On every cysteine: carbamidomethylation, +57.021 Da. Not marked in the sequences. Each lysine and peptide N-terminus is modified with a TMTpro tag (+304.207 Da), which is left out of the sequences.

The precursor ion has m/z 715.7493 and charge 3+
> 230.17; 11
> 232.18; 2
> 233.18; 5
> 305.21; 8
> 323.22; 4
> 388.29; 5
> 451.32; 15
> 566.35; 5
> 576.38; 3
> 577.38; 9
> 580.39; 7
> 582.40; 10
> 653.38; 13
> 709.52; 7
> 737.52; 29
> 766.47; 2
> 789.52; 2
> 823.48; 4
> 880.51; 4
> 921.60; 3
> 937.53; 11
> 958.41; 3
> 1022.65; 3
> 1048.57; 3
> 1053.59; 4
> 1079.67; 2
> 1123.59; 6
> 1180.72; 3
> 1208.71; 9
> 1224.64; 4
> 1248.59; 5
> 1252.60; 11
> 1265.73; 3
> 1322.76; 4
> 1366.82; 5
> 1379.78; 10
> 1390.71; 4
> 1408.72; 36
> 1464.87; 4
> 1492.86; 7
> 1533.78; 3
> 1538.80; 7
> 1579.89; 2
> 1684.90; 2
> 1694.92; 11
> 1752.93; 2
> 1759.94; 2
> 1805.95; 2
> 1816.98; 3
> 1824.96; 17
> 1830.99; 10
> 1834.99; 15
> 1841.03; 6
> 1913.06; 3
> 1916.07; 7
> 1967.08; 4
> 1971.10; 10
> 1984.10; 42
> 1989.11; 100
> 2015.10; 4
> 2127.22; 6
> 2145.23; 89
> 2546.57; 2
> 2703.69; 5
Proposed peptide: KPSTGEGGGLSDK
Confidence in the match: high
Other candidates: nothing close
Formula: C74[13C]21H160N18[15N]6O30; Backbone bonds with an ion: 11 of 12; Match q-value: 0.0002; Protein match: CD99 antigen-like protein 2 (Cd99l2, Q8R1R5); Species: Rattus norvegicus; Neutral mass: 2144.226 Da; Residues whose order the peaks leave open: P2-S3
Annotated peaks: 451.32 [y1] | 566.35 [y2] | 653.38 [y3] | 766.47 [y4] | 823.48 [y5] | 880.51 [y6] | 937.53 [y7] | 1123.59 [y9] | 1224.64 [y10] | 1408.72 [y12] | 737.52 [b1] | 921.60 [b3] | 1022.65 [b4] | 1079.67 [b5] | 1208.71 [b6] | 1265.73 [b7] | 1322.76 [b8] | 1379.78 [b9] | 1492.86 [b10] | 1579.89 [b11] | 1694.92 [b12] | 1390.71 [y12-H2O] | 709.52 [a1] | 1180.72 [a6] | 1464.87 [a10] | 2145.23 [prec] | 305.21 [whole tag]

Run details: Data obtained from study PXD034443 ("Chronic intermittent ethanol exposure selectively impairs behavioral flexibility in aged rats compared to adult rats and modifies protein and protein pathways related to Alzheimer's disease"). Material from Rattus norvegicus was analysed. Recorded for this sample: material: hippocampus; time: young adult (8 weeks old at start); tmt mix: ethanol gavage and water gavage rats; fraction: 6. The proteins underwent trypsin digestion. The data come from Q Exactive HF.